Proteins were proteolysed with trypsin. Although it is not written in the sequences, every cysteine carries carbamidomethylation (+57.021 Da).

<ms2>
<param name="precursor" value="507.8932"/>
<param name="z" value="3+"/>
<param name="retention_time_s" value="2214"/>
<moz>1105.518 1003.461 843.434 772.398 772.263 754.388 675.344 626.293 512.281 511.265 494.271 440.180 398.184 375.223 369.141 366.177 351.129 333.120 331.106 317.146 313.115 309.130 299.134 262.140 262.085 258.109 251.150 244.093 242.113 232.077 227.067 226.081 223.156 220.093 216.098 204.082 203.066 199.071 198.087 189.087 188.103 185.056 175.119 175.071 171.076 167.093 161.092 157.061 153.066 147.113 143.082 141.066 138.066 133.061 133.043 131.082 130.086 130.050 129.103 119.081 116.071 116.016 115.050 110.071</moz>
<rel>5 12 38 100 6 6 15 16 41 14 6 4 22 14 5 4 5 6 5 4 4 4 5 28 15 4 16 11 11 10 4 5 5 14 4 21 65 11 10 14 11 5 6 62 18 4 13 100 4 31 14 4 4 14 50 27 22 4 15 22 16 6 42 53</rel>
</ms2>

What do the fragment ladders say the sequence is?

Precursor at m/z 507.8932 and 3+, hence neutral mass 1520.658 Da.

Beginning at water plus a proton (19.018), read the y ions from the C-terminus:
y1 147.113: +128.095 = K
y2 262.140: +115.027 = D
y3 375.223: +113.083 = L/I
y4 512.281: +137.058 = H
y5 675.344: +163.063 = Y
y6 772.398: +97.054 = P
y7 843.434: +71.036 = A
y8 1003.461: +160.027 = C(+57.02)
Gap from the last y ion to MH+: 518.20 = a gap, left open

These steps get as far as {518.20}CAPYHLDK, leaving the gaps open. Read L as L or I.

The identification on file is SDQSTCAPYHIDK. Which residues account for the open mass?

518.20 Da is SDQST, whose residues add up to 518.197.
Calculated mass 1520.657 Da; observed 1520.658 Da.

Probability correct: 99%
Peak assignments: 772.398 = y6, 203.066 = b2, 175.071 = a2, 110.071 = H immonium, 133.043 = C(cam) immonium, 512.281 = y4, 843.434 = y7, 147.113 = y1, 262.140 = y2, 398.184 = int(PYH), 130.086 = y1-NH3, 204.082 = int(CA-CO), 171.076 = int(ST-H2O), 626.293 = int(PYHID), 251.150 = int(HI), 262.085 = int(TC), 675.344 = y5, 129.103 = y1-H2O, 189.087 = int(ST), 511.265 = int(PYHI), 375.223 = y3, 161.092 = int(ST-CO), 1003.461 = y8, 244.093 = int(DQ), 188.103 = int(QS-CO), 232.077 = int(CA), 198.087 = int(QS-H2O), 333.120 = int(TCA), 494.271 = y4-H2O, 754.388 = y6-H2O, 185.056 = b2-H2O, 299.134 = int(QST-H2O), 223.156 = int(HI-CO), 366.177 = int(HID), 313.115 = b3-H2O, 216.098 = int(QS), 317.146 = int(QST)